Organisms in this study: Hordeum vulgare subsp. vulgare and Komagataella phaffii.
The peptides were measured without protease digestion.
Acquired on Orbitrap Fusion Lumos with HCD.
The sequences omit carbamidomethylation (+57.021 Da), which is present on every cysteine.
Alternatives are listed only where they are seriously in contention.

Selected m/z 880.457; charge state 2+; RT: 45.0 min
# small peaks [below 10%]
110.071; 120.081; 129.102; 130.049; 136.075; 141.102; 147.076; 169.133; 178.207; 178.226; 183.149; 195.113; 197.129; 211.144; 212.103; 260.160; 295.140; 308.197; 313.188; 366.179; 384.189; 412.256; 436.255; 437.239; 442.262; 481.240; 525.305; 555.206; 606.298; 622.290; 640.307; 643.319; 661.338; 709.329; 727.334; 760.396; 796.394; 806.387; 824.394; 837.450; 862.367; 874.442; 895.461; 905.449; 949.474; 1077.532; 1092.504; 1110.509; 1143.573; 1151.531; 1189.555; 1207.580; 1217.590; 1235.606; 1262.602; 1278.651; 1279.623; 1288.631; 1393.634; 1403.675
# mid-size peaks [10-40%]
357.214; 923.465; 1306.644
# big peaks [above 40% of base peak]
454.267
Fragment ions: [(147.076, "y1 +Q"), (260.160, "y2 +L"), (357.214, "y3 +P"), (454.267, "y4 +P"), (525.305, "y5 +A"), (837.450, "y9"), (197.129, "b2 +VP"), (412.256, "b4 +SK"), (760.396, "b8"), (923.465, "b9 +Y"), (1077.532, "b11 +PG"), (1235.606, "b13 +GT"), (1306.644, "b14 +A"), (130.049, "y1-NH3"), (436.255, "y4-H2O"), (437.239, "y4-NH3"), (905.449, "b9-H2O"), (1217.590, "b13-H2O"), (1288.631, "b14-H2O"), (169.133, "a2"), (1278.651, "a14"), (183.149, "int PL-CO"), (195.113, "int PP"), (211.144, "int PL"), (212.103, "int PGG"), (308.197, "int PPL"), (313.188, "int PSK"), (384.189, "int PGGTA"), (481.240, "int PGGTAP"), (120.081, "immonium F"), (136.075, "immonium Y")]
Interpretation: VPSKGGSFYPGGTAPPLQ (confident)
Molecular formula: C81H122N20O24
Backbone bonds with an ion: 10 of 17
Precursor neutral mass: 1758.899 Da
Order not shown by the fragments: V1-P2, S3-K4, G5-F8, P10-G11, G12-T13